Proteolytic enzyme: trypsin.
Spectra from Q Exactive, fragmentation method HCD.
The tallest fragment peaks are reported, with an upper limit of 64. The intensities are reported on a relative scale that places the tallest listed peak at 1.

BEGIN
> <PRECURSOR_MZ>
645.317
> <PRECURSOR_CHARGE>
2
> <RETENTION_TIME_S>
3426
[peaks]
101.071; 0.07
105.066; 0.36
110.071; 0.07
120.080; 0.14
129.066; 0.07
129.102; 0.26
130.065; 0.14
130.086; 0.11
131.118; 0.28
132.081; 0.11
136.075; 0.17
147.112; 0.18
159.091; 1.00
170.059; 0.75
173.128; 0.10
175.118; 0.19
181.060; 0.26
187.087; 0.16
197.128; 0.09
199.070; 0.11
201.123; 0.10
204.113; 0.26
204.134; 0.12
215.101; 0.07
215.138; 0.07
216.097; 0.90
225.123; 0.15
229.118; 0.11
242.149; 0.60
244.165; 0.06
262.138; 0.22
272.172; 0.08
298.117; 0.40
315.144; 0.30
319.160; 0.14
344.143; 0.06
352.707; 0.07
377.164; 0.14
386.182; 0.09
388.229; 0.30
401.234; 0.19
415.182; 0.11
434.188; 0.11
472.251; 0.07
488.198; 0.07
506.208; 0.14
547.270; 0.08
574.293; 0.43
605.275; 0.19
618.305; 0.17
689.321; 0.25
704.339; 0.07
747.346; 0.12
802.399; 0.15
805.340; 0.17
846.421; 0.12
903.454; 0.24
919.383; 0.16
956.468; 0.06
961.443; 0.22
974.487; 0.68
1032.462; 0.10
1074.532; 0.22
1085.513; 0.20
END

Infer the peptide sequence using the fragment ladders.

The neutral mass calculated from the precursor m/z 645.317 and charge 2+ is 1288.619 Da.

Start at 19.018 (water plus a proton) and follow the y series from the C-terminus:
y1 147.112: +128.094 = K
y2 204.134: +57.022 = G
y3 319.160: +115.026 = D
y4 434.188: +115.028 = D
y5 547.270: +113.082 = L/I
y6 618.305: +71.035 = A
y7 747.346: +129.041 = E
y8 846.421: +99.075 = V
y9 961.443: +115.022 = D
y10 1074.532: +113.089 = L/I
What remains between the final y ion and the whole peptide (MH+)? 215.09 = possibly N + T, or Q + S

Sequence with mass gaps: <gap 215.09>LDVEALDDGK. I and L are not distinguished.

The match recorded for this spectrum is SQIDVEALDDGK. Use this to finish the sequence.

The gap of 215.09 is SQ, calculated 215.091.
Its calculated mass is 1288.615 Da, and the precursor gives 1288.619.

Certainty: 90%
Identified fragments:
101.071 → immonium Q
129.102 → y1-H2O
130.086 → y1-NH3
147.112 → y1
199.070 → b2-NH3
204.134 → y2
216.097 → b2
319.160 → y3
434.188 → y4
547.270 → y5
618.305 → y6
747.346 → y7
846.421 → y8
961.443 → y9
1074.532 → y10
Looks chimeric with: WQATLDADVNR, charge 2, m/z 644.82; its peaks: y1 175.118, b2 315.144, b3 386.182, y3 388.229, y5 574.293, y6 689.321, y7 802.399, y8 903.454, y9 974.487